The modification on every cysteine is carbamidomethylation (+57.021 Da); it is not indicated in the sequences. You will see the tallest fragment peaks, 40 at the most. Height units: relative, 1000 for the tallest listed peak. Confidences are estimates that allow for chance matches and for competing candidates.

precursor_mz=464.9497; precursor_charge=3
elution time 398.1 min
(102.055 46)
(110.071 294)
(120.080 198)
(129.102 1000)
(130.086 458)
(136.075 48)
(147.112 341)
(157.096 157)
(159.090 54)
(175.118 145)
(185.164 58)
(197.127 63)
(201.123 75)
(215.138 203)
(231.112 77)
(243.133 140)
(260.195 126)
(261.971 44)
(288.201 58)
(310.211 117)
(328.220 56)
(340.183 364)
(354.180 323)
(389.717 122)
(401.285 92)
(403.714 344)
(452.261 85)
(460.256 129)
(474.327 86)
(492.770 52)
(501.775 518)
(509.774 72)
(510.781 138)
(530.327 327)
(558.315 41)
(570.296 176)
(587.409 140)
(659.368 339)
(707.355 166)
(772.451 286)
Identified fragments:
129.10: y1-H2O
501.78: b9-H2O^2
130.09: y1-NH3
403.71: b7^2
147.11: y1
354.18: b6^2
110.07: immonium H
215.14: internal IT
570.30: b5
707.36: b6
587.41: y5
510.78: b9^2
460.26: b8^2
260.20: y2
310.21: internal ITL-H2O
474.33: y4
197.13: internal IT-H2O
328.22: internal ITL
558.32: b10-H2O^2
Matches:
1. ANRLDHVITLIK [very strong]
PTMs: none
Molecular formula: C62H109N19O17
Bonds covered: 7 of 11
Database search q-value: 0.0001
Source protein: type I protein arginine methyltransferase (TRIADDRAFT_49708, B3RLW0)
Position in protein: 83-94
Measured neutral mass: 1391.827 Da

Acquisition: Organism: Trichoplax sp. H2. Sample conditions: material: whole animals. Digestion was done with trypsin. The fragmentation method was HCD, and the measurements were made on Q Exactive.